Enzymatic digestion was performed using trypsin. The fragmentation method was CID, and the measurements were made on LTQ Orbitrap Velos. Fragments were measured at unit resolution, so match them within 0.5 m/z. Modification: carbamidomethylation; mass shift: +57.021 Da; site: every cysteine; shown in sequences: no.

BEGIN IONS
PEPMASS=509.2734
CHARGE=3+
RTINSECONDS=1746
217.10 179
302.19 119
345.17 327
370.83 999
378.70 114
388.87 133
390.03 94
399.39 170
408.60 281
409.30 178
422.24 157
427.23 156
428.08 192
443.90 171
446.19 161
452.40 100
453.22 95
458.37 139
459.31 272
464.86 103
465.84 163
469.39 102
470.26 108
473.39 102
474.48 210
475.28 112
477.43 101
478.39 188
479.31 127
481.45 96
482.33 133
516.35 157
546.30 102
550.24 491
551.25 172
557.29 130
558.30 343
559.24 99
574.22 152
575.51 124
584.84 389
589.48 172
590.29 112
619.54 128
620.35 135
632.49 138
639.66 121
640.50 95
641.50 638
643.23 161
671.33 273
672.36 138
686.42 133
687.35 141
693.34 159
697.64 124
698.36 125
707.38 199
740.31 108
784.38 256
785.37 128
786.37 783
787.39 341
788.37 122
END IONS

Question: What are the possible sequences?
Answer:
  MLLHSEQHPGQLK(+8.01), 0.99

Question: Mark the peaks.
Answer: 217.10 [a(2)] | 516.35 [y(9)(2+)] | 550.24 [y(5)] | 551.25 [y(5) 13C] | 584.84 [y(10)(2+)] | 641.50 [y(11)(2+)] | 686.42 [b(12)(2+)] | 687.35 [y(6)]

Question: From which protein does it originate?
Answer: Pyrroline-5-carboxylate reductase 1, mitochondrial (PYCR1, P32322), residues 216 to 228.